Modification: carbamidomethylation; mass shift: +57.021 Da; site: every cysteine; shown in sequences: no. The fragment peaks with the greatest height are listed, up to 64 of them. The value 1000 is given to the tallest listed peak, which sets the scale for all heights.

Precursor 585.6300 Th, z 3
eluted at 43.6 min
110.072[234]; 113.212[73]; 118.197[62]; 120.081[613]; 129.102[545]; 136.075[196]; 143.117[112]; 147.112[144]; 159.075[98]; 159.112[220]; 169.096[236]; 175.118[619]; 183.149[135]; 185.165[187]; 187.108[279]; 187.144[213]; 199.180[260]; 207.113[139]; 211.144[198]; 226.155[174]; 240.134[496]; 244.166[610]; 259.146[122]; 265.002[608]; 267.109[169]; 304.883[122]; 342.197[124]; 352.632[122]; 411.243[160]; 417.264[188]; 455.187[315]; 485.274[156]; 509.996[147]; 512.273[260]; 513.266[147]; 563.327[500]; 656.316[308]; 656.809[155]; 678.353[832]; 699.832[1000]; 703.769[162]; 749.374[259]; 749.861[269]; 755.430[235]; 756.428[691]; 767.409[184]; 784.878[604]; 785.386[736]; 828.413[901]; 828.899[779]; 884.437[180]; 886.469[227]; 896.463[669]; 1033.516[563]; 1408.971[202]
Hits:
1. VSAVSFMHEEAGVVHR (prob. 90%)
Theoretical neutral mass: 1753.8570 Da
Cleavages seen: 10 of 15
Source protein: Ribosomal protein S6 kinase alpha-4 (RPS6KA4, O75676)
Assignments:
110.072: imm. H
120.081: imm. F
159.075: int SA
159.112: a2
169.096: b2-H2O
175.118: y1
187.108: b2
240.134: b3-H2O
267.109: int HE
411.243: y3
656.316: y11 2+
699.832: y12 2+
749.374: y13 2+
767.409: y7
784.878: y14 2+
785.386: y14 2+ isotope
828.413: y15 2+
896.463: y8
1033.516: y9

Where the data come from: This one is from Homo sapiens. Fragmentation type: HCD.